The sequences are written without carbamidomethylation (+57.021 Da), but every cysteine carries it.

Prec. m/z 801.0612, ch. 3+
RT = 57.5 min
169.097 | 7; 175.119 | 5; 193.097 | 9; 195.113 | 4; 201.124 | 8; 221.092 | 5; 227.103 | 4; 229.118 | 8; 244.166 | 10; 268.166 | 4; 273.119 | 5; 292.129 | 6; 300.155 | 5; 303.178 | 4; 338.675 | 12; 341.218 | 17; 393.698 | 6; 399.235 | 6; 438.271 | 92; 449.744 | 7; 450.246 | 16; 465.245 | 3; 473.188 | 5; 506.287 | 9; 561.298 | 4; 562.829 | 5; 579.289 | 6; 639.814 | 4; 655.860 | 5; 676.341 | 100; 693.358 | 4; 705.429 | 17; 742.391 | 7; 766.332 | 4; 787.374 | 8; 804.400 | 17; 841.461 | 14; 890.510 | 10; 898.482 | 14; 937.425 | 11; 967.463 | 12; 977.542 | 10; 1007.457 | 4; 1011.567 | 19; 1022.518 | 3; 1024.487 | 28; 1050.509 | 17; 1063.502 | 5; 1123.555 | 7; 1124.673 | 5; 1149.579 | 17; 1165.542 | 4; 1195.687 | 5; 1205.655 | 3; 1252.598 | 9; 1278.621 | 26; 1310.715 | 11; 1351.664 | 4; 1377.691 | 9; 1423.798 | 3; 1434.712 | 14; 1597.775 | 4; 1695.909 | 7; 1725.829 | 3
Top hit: LDDELVDHLVEVGYQPEFGAR - very strong, 99%
Elemental formula: C107H161N27O36
Intensity explained: 55%
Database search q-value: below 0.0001
From protein: ATP-dependent Clp protease ATP-binding subunit (clpC2, Q0K1F3)
Position in protein: 827-847
Precursor neutral mass: 2400.162 Da
Peak labels:
169.097 | 7 ?; 175.119 | 5 y1; 193.097 | 9 internal GY-CO; 195.113 | 4 ?; 201.124 | 8 a2; 221.092 | 5 internal GY; 227.103 | 4 internal PE; 229.118 | 8 b2; 244.166 | 10 ?; 268.166 | 4 ?; 273.119 | 5 ?; 292.129 | 6 internal YQ; 300.155 | 5 ?; 303.178 | 4 y3; 338.675 | 12 y6²⁺; 341.218 | 17 ?; 393.698 | 6 y7-H2O²⁺; 399.235 | 6 ?; 438.271 | 92 ?; 449.744 | 7 ?; 450.246 | 16 y4; 465.245 | 3 internal LVDH; 473.188 | 5 b4; 506.287 | 9 ?; 561.298 | 4 ?; 562.829 | 5 ?; 579.289 | 6 y5; 639.814 | 4 b11²⁺; 655.860 | 5 ?; 676.341 | 100 y6; 693.358 | 4 ?; 705.429 | 17 ?; 742.391 | 7 ?; 766.332 | 4 ?; 787.374 | 8 y7-NH3; 804.400 | 17 y7; 841.461 | 14 ?; 890.510 | 10 ?; 898.482 | 14 ?; 937.425 | 11 b8; 967.463 | 12 y8; 977.542 | 10 ?; 1007.457 | 4 y9-NH3; 1011.567 | 19 ?; 1022.518 | 3 a9; 1024.487 | 28 y9; 1050.509 | 17 b9; 1063.502 | 5 ?; 1123.555 | 7 y10; 1124.673 | 5 ?; 1149.579 | 17 b10; 1165.542 | 4 ?; 1195.687 | 5 ?; 1205.655 | 3 ?; 1252.598 | 9 y11; 1278.621 | 26 b11; 1310.715 | 11 ?; 1351.664 | 4 y12; 1377.691 | 9 b12; 1423.798 | 3 ?; 1434.712 | 14 b13; 1597.775 | 4 b14; 1695.909 | 7 ?; 1725.829 | 3 b15
Further peaks fit a co-eluting peptide: RELPM[+15.9949]VVGLLADLSGQPAVPPPK (3+), giving y2 244.166, y3 341.218, b3 399.235, y4 438.271, y7 705.429, b6 742.391, b7 841.461, y9 890.510, b8 898.482, y10 977.542, b9 1011.567, b11 1195.687, y12 1205.655, b12 1310.715, b13 1423.798, b16 1695.909

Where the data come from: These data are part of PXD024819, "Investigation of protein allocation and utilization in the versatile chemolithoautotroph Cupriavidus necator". Organism(s): Cupriavidus necator H16. Experimental condition: strain: H16 (DSM 428); genome: GCA_000009285.2; material: whole cells; setting: chemostat steady state; medium: minimal medium, ammonium limitation (fructose carbon source); dilution rate: 0.25 per hour. The proteins were cleaved with trypsin. Instrument: Q Exactive HF; fragmentation: HCD.